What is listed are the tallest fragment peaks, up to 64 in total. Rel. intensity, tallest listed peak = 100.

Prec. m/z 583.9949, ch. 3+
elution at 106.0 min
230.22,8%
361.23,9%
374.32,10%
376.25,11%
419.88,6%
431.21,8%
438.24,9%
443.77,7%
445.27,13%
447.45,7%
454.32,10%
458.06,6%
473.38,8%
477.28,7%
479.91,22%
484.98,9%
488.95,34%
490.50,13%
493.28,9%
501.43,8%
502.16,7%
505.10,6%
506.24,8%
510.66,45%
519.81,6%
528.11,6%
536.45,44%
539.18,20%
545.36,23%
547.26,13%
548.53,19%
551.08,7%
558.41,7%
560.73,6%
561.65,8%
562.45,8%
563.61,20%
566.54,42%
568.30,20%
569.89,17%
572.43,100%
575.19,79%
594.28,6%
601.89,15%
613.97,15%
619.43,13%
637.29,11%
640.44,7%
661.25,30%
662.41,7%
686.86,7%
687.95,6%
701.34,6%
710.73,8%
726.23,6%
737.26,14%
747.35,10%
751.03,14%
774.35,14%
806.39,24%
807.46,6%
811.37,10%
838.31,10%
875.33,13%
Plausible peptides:
1. [+229.1629]-LYLQQTLNDTVGR (0.99)
Theoretical neutral mass: 1748.9624 Da
Matched intensity: 31%
Bonds covered: 6 of 12
Protein match: Hypoxia-inducible factor 1-alpha inhibitor (HIF1AN, Q9NWT6)
Organism: Homo sapiens
Residues whose order the peaks leave open: L1-Y2, Q5-T6, D9-R13
Explained peaks: 479.91 is b6-H2O^2; 488.95 is b6^2; 502.16 is y9^2; 506.24 is b2; 536.45 is b7-H2O^2; 545.36 is b7^2; 547.26 is y5; 566.54 is y10^2; 619.43 is b3; 661.25 is y6; 662.41 is y6 isotope; 701.34 is b10-H2O^2; 747.35 is b4; 751.03 is b11-H2O^2; 774.35 is y7; 875.33 is y8 or b5

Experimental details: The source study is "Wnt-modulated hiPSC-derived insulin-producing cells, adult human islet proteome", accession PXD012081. Sample from Homo sapiens. Sample details: run type: fraction series; material: hiPSC-derived pancreatic endocrine cells and adult pancreatic islets (mixed in TMT pool); extract: basic pH reversed-phase peptide fraction. Cleavage enzyme: trypsin. The fragmentation method was CID, and the measurements were made on Orbitrap Fusion. MS2 resolution: low (0.5 m/z tolerance).